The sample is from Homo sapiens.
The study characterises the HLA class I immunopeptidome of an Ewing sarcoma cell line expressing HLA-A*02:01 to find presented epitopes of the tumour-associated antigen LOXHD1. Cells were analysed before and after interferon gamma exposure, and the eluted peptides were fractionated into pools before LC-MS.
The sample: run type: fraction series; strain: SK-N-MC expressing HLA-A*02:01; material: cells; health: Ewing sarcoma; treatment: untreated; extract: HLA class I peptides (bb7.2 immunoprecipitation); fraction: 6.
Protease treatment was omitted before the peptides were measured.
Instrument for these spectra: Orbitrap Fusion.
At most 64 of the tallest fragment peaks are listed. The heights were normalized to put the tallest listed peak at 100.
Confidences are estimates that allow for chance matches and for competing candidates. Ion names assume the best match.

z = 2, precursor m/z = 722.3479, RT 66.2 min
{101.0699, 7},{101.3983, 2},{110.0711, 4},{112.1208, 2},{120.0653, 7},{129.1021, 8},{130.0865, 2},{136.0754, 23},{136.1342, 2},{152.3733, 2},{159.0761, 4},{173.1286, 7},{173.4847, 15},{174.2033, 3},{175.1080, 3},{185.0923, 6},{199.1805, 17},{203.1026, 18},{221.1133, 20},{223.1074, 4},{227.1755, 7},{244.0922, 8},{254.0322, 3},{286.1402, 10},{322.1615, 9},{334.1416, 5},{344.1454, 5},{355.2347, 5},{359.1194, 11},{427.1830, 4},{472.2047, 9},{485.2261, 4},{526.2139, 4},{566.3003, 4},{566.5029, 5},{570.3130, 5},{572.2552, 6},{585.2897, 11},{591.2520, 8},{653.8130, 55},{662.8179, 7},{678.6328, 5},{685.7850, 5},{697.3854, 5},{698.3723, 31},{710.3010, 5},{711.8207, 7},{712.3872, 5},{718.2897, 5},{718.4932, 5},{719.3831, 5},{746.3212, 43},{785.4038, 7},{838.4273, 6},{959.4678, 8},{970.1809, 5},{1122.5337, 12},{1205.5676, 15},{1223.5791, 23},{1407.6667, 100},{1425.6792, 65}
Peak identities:
101.07  immonium Q
120.07  y1
136.08  immonium Y
199.18  a2
203.10  y2-H2O
221.11  y2
227.18  b2
322.16  y3
344.15  internal-DDI
355.23  b3
359.12  internal-QDD
472.20  internal-LQDD
485.23  y4
572.26  y5
585.29  b5
698.37  b6
746.32  y7
785.40  b7
959.47  b9
1122.53  b10
1205.57  b11-H2O
1223.58  b11
Top hit: LLQDDISSSYTTT (confidence 99%)
PTMs: none
Share of listed intensity explained: 43%
Backbone bonds with an ion: 10 of 12
Organism: Homo sapiens
Measured neutral mass: 1442.681 Da
Order not fixed by the main ion series: none